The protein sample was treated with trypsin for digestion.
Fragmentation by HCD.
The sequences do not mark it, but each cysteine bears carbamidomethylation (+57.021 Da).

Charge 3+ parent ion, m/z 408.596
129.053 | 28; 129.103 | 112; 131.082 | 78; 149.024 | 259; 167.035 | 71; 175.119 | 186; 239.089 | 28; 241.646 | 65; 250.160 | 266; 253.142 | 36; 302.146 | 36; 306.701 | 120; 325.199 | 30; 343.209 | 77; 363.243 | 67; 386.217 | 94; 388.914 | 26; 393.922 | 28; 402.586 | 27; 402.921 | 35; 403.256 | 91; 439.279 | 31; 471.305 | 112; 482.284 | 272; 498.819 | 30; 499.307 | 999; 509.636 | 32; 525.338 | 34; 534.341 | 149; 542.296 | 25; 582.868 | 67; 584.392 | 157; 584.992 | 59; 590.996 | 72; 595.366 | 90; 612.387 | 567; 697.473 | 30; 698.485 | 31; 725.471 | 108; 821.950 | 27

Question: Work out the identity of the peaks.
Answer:
m/z 175.119: y1+ +R
m/z 250.160: y4++ +PAR
m/z 306.701: y5++ +L
m/z 498.819: y9++
m/z 534.341: y10++ +A
m/z 386.217: b4+
m/z 499.307: b5+ +I
m/z 612.387: b6+ +I
m/z 725.471: b7+ +L
m/z 363.243: b7++
m/z 525.338: b10++ +PAR
m/z 482.284: y4-NH3+
m/z 241.646: y4-NH3++
m/z 595.366: b6-NH3+
m/z 403.256: b8-NH3++
m/z 471.305: a5+
m/z 584.392: a6+
m/z 697.473: a7+
m/z 402.586: prec-H2O+++
m/z 402.921: prec-NH3+++
m/z 325.199: PAR internal

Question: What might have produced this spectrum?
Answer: RATGIILPARR
Conf.: very high